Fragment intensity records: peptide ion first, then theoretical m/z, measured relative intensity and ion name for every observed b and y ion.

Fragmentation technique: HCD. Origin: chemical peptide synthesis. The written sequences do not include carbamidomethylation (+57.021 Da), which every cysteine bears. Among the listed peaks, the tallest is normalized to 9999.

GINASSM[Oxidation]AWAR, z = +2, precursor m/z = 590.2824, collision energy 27
m=171.1128 i=1999 [b2]
m=175.1190 i=1100 [y1]
m=246.1561 i=1800 [y2]
m=285.1557 i=4899 [b3]
m=356.1928 i=1899 [b4]
m=369.1736 i=200 [y6++]
m=412.6896 i=300 [y7++]
m=432.2354 i=1200 [y3]
m=443.2249 i=600 [b5]
m=448.2082 i=400 [y8++]
m=503.2725 i=1200 [y4]
m=505.2296 i=3501 [y9++]
m=530.2569 i=200 [b6]
m=561.7717 i=100 [y10++]
m=650.3079 i=1300 [y5]
m=677.2923 i=100 [b7]
m=737.3399 i=5000 [y6]
m=748.3294 i=200 [b8]
m=824.3719 i=9999 [y7]
m=895.4091 i=4099 [y8]
m=934.4088 i=300 [b9]
m=1009.4520 i=4499 [y9]

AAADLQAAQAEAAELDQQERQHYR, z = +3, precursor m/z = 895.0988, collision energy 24
m=143.0815 i=1300 [b2]
m=175.1190 i=200 [y1]
m=214.1186 i=600 [b3]
m=329.1456 i=2500 [b4]
m=442.2296 i=2199 [b5]
m=570.2882 i=1800 [b6]
m=572.7839 i=700 [y8++]
m=630.2974 i=200 [y9++]
m=641.3253 i=1500 [b7]
m=686.8395 i=400 [y10++]
m=712.3624 i=500 [b8]
m=751.3608 i=100 [y11++]
m=786.8793 i=500 [y12++]
m=822.3979 i=700 [y13++]
m=840.4210 i=300 [b9]
m=886.9192 i=1899 [y14++]
m=911.4581 i=200 [b10]
m=922.4377 i=3000 [y15++]
m=986.4670 i=3701 [y16++]
m=1021.9856 i=7499 [y17++]
m=1057.5042 i=9999 [y18++]
m=1121.5334 i=7299 [y19++]
m=1144.5607 i=300 [y8]
m=1178.0754 i=1800 [y20++]
m=1235.5889 i=1400 [y21++]
m=1271.1074 i=700 [y22++]

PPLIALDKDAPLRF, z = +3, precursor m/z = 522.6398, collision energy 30
m=166.0863 i=200 [y1]
m=195.1128 i=500 [b2]
m=266.6657 i=2099 [y4++]
m=302.1843 i=300 [y5++]
m=308.1969 i=1200 [b3]
m=322.1874 i=300 [y2]
m=421.2809 i=1500 [b4]
m=423.7452 i=2300 [y7++]
m=435.2714 i=800 [y3]
m=481.2587 i=700 [y8++]
m=482.2791 i=4899 [b9++]
m=492.3181 i=2800 [b5]
m=517.7977 i=3200 [b10++]
m=532.3242 i=9501 [y4]
m=537.8007 i=600 [y9++]
m=573.3193 i=1800 [y10++]
m=603.3613 i=6699 [y5]
m=605.4021 i=1700 [b6]
m=629.8613 i=3200 [y11++]
m=686.4034 i=2500 [y12++]
m=718.3882 i=6699 [y6]
m=720.4291 i=3999 [b7]
m=734.9297 i=9999 [y13++]
m=846.4832 i=800 [y7]
m=848.5240 i=600 [b8]
m=961.5101 i=900 [y8]
m=963.5510 i=200 [b9]
m=1074.5942 i=400 [y9]
m=1145.6313 i=700 [y10]
m=1258.7155 i=300 [y11]

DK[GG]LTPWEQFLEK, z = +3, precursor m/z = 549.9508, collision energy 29
m=147.1128 i=1700 [y1]
m=276.1554 i=2099 [y2]
m=286.6556 i=700 [b4++]
m=335.1819 i=200 [b5++]
m=358.1721 i=2099 [b2]
m=389.2395 i=1600 [y3]
m=428.2216 i=500 [b6++]
m=471.2562 i=3300 [b3]
m=492.7429 i=600 [b7++]
m=536.3079 i=3601 [y4]
m=538.7742 i=8100 [y8++]
m=572.3038 i=5898 [b4]
m=589.2980 i=600 [y9++]
m=664.3665 i=5000 [y5]
m=669.3566 i=2500 [b5]
m=793.4091 i=9999 [y6]
m=855.4359 i=1999 [b6]
m=979.4883 i=3300 [y7]
m=984.4785 i=500 [b7]
m=1076.5411 i=2700 [y8]